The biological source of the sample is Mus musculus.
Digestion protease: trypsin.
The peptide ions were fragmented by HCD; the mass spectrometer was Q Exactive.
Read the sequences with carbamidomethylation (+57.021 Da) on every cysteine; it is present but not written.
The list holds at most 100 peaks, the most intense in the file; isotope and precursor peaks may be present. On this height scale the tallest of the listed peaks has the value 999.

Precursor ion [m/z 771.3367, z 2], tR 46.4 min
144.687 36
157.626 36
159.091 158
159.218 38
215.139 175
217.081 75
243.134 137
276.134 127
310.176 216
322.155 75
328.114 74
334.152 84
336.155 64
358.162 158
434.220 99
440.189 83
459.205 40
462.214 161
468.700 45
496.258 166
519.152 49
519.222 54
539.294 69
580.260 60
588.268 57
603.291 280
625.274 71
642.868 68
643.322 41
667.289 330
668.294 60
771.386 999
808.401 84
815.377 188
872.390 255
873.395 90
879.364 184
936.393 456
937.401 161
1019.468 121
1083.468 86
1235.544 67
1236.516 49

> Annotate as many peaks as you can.
322.155 [y2], 667.289 [y5], 879.364 [y7], 440.189 [y7^2], 936.393 [y8], 468.700 [y8^2], 1083.468 [y9], 243.134 [b2], 358.162 [b3], 459.205 [b4], 603.291 [y5-CH4SO], 815.377 [y7-CH4SO], 872.390 [y8-CH4SO], 1019.468 [y9-CH4SO], 1235.544 [y11-CH4SO], 588.268 [b5-H2O], 215.139 [a2], 668.294 [y5 M+1], 873.395 [y8-CH4SO M+1], 937.401 [y8 M+1]

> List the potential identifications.
LEDTFGPDPTM(ox)M(ox)R
Reliability: 0.99

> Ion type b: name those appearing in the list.
b2, b3 and b4.

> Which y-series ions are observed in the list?
y2, y5, y7, y8 and y9.